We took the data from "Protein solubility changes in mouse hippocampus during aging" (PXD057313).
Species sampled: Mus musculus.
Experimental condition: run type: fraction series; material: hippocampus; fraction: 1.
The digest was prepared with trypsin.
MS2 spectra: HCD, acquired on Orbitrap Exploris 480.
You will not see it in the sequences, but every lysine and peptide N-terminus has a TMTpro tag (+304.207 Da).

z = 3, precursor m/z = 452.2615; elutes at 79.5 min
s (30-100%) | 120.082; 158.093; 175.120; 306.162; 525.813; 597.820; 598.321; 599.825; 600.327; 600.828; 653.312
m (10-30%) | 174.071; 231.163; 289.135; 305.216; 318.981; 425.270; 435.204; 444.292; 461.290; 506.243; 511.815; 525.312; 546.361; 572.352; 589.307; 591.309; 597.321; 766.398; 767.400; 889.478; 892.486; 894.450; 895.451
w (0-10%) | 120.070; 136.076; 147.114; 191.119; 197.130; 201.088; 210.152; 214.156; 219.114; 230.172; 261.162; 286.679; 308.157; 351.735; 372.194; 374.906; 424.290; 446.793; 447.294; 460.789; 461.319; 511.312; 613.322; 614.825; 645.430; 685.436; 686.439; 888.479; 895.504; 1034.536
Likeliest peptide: RQLFAEMR - 99%
Modified residues: only the fixed ones; Formula: C53[13C]7H100N16[15N]2O15S; Precursor error: +8.5 ppm; From protein: Dystrobrevin alpha (Dtna, Q9D2N4); Species: Mus musculus; Residues the ladder does not order: none
Peak labels:
* 306.16 = y2
* 175.12 = y1
* 120.08 = immonium F
* 653.31 = y5
* 158.09 = y1-NH3
* 572.35 = b2-NH3
* 506.24 = y4
* 289.14 = y2-NH3
* 766.40 = y6
* 894.45 = y7
* 305.22 = intact tag
* 231.16 = b1^2
* 525.31 = b6^2
* 425.27 = b4^2
* 435.20 = y3
* 461.32 = b1
* 286.68 = b2-NH3^2
* 351.74 = b3^2
* 460.79 = b5^2
* 201.09 = int(AE)
* 685.44 = b3-NH3
* 219.11 = int(FA)
* 261.16 = int(LF)
* 191.12 = int(FA-CO)